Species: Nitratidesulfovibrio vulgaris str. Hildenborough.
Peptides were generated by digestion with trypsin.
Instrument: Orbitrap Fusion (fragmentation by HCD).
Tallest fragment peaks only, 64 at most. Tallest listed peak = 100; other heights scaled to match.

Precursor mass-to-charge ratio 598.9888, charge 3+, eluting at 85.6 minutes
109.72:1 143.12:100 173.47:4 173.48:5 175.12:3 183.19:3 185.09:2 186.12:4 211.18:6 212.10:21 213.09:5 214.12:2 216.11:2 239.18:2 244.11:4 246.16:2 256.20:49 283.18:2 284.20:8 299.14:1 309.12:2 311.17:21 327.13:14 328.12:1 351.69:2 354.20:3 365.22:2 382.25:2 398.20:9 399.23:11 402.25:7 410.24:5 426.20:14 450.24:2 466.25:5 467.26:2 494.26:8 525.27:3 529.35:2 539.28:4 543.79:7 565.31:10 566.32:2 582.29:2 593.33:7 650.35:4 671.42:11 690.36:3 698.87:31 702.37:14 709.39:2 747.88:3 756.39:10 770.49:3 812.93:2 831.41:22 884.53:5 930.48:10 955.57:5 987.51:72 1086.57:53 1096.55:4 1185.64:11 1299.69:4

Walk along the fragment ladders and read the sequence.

Precursor: m/z 598.9888; charge: 3+; neutral mass: 1793.945 Da.

The y ions, taken from the C-terminus, build up from water plus a proton (19.018):
y1 175.12: +156.10 = R
y2 246.16: +71.04 = A
y? 402.25: +156.09 = possibly R, or G + V
y? 565.31: +163.06 = Y
y? 702.37: +137.06 = H
y? 831.41: +129.04 = E
y? 930.48: +99.07 = V
y? 987.51: +57.03 = G
y? 1086.57: +99.06 = V
y? 1185.64: +99.07 = V
y? 1299.69: +114.05 = N
MH+ exceeds the last y ion by 495.26, corresponding to unidentified residues

The b series goes from the N-terminus, and its starting value is a proton (1.007):
b? 284.20: +283.19 = unidentified residues
b? 399.23: +115.03 = D
b? 709.39: +310.16 = unidentified residues

Given the precursor mass, the b ion at 399.23 and the y ion at 1299.69 break bonds that are 97.04 apart: P

Partial sequence: [gap 283.19]DPNVVGVEHY[gap 156.09]AR.

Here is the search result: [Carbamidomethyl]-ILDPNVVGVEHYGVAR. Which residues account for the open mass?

[Carbamidomethyl]-IL weighs 283.190, for the gap of 283.19.
GV weighs 156.090, for the gap of 156.09.
Peptide mass: 1793.942 Da (calculated).

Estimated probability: 0.85
Annotation: 175.12 -> y1 +R, 246.16 -> y2 +A, 402.25 -> y4 +GV, 565.31 -> y5 +Y, 702.37 -> y6 +H, 351.69 -> y6^2+, 831.41 -> y7 +E, 930.48 -> y8 +V, 987.51 -> y9 +G, 494.26 -> y9^2+, 1086.57 -> y10 +V, 543.79 -> y10^2+, 1185.64 -> y11 +V, 593.33 -> y11^2+, 1299.69 -> y12 +N, 650.35 -> y12^2+, 698.87 -> y13^2+ +P, 466.25 -> y13^3+, 756.39 -> y14^2+ +D, 812.93 -> y15^2+ +L, 284.20 -> b2 +[Carbamidomethyl]-IL, 399.23 -> b3 +D, 709.39 -> b6 +PNV, 690.36 -> y13-17^2+, 747.88 -> y14-17^2+, 143.12 -> a1, 256.20 -> a2, 185.09 -> internal-DP-28, 186.12 -> internal-NV-28, 212.10 -> internal-PN, 213.09 -> internal-DP, 214.12 -> internal-NV, 311.17 -> internal-PNV, 327.13 -> internal-DPN, 410.24 -> internal-PNVV, 426.20 -> internal-DPNV, 467.26 -> internal-PNVVG